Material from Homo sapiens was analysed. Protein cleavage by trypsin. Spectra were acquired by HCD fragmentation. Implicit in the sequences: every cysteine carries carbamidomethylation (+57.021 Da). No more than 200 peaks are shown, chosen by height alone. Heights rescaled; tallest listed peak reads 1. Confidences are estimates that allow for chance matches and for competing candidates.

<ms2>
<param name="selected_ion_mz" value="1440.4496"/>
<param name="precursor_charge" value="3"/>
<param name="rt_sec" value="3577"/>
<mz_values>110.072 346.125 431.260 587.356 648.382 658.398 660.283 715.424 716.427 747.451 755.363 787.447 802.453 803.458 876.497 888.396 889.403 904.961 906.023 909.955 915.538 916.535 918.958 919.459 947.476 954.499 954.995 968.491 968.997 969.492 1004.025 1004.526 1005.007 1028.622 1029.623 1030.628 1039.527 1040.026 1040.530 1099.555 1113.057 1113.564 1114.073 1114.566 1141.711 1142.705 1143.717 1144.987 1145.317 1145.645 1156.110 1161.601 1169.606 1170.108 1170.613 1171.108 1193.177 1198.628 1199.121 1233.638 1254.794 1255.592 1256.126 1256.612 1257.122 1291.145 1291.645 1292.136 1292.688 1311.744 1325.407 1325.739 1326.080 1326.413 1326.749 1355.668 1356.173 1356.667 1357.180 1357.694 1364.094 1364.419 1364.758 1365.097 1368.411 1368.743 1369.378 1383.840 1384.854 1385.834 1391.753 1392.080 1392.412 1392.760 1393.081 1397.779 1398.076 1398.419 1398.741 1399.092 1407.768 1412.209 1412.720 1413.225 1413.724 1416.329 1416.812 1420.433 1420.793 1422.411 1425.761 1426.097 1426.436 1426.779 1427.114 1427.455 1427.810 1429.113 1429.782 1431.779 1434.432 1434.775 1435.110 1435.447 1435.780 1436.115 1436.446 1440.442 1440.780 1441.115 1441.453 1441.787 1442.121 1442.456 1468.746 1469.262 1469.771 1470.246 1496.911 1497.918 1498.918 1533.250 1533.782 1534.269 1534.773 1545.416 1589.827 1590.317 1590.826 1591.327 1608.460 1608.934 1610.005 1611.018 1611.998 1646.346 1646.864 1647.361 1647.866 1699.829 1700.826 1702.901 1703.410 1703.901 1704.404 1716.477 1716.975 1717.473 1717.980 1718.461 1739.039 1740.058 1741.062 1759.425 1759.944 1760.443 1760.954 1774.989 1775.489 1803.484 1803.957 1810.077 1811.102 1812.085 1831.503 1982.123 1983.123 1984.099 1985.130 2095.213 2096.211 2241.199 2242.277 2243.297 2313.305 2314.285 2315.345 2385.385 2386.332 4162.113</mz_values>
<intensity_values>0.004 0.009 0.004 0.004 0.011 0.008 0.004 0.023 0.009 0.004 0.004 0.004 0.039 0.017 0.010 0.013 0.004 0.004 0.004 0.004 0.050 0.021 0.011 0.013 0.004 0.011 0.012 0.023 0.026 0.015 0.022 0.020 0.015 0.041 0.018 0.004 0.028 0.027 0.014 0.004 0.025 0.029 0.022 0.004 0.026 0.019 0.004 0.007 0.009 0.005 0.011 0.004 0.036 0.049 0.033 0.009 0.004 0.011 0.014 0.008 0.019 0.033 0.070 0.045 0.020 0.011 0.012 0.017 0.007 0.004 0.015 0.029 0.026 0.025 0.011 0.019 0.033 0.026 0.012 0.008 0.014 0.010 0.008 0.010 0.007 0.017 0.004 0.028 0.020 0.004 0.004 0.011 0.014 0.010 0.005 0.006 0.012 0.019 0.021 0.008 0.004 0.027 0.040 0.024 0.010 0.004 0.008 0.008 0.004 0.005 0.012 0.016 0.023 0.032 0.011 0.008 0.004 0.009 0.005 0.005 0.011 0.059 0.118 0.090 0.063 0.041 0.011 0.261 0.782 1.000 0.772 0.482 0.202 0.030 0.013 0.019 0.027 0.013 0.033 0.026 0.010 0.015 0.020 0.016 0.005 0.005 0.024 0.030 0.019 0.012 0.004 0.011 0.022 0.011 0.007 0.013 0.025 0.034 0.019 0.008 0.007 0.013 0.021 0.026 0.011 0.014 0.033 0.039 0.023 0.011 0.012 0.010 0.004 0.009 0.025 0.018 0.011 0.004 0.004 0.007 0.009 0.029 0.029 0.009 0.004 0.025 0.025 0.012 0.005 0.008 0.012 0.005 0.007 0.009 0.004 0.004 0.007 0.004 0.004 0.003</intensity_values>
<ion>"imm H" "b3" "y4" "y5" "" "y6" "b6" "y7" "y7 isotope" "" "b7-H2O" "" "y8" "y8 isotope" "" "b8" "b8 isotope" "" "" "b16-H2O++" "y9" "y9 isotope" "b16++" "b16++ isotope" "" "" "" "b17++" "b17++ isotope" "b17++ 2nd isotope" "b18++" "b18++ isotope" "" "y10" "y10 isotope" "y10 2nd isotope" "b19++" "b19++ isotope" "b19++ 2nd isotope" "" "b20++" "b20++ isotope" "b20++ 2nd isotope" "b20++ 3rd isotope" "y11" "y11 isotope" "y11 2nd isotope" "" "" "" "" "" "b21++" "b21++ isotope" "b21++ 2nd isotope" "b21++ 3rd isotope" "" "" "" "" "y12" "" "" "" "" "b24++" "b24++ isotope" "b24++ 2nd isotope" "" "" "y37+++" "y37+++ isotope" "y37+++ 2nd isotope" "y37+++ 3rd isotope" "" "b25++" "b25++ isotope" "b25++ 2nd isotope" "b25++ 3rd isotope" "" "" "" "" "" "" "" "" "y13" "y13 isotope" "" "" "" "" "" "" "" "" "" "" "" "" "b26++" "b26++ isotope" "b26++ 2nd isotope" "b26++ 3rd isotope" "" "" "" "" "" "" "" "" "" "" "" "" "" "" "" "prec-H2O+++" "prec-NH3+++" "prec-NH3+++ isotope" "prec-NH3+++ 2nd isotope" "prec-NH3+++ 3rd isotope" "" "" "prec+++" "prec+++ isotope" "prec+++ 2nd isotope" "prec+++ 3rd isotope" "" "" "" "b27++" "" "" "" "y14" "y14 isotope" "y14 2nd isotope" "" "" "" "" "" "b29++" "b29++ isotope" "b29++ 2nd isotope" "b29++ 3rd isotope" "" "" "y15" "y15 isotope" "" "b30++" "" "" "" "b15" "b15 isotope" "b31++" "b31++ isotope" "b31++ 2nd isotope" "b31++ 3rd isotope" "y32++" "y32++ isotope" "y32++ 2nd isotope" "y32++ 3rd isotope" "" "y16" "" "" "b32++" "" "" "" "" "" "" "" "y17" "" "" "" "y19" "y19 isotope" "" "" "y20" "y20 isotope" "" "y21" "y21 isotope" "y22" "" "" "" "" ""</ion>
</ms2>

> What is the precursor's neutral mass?
M = (m/z − 1.00728) × 3 = 4318.327 Da.

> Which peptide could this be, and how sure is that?
TEDVNTLDSEKRTPLHVAAFLGDAEIIELLILSGARVNAK
Chance of being right: 0.99
Alternative assignments: -